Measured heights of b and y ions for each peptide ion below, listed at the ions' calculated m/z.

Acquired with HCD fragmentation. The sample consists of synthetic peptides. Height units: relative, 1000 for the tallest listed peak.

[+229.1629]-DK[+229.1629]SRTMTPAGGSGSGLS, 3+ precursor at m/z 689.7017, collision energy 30
```text
	924.986 ... 1000 = b15++
	852.959 ... 190 = b13++
	896.475 ... 190 = b14++
	824.448 ... 140 = b12++
	780.932 ... 90 = b11++
	219.134 ... 80 = y2
	723.911 ... 70 = b9++
	752.421 ... 70 = b10++
	639.866 ... 50 = b7++
	106.050 ... 40 = y1
	589.342 ... 40 = b6++
	981.528 ... 40 = b16++
	345.197 ... 30 = b1
	276.155 ... 20 = y3
	363.187 ... 10 = y4
	789.374 ... 10 = y10
```

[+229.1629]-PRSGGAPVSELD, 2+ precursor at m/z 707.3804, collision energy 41
```text
	755.436 ... 1000 = b6
	426.748 ... 990 = b7++
	519.798 ... 600 = b9++
	476.282 ... 530 = b8++
	584.320 ... 450 = b10++
	1167.632 ... 390 = b10
	378.222 ... 340 = b6++
	247.129 ... 330 = y2
	951.557 ... 210 = b8
	1038.589 ... 210 = b9
	684.399 ... 180 = b5
	134.045 ... 110 = y1
	852.489 ... 110 = b7
	483.324 ... 40 = b2
	627.378 ... 40 = b4
	640.862 ... 40 = b11++
```

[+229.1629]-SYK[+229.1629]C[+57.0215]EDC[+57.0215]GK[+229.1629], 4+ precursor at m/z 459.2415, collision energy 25
```text
	433.297 ... 1000 = y2
	419.265 ... 860 = b3++
	621.315 ... 540 = b6++
	593.328 ... 460 = y3
	708.355 ... 320 = y4
	563.802 ... 290 = b5++
	499.281 ... 280 = b4++
	376.276 ... 270 = y1
	297.168 ... 240 = y3++
	480.266 ... 140 = b2
	354.681 ... 70 = y4++
	677.847 ... 60 = y7++
	837.397 ... 60 = y5
	701.331 ... 30 = b7++
	217.152 ... 20 = y2++
	499.218 ... 20 = y6++
```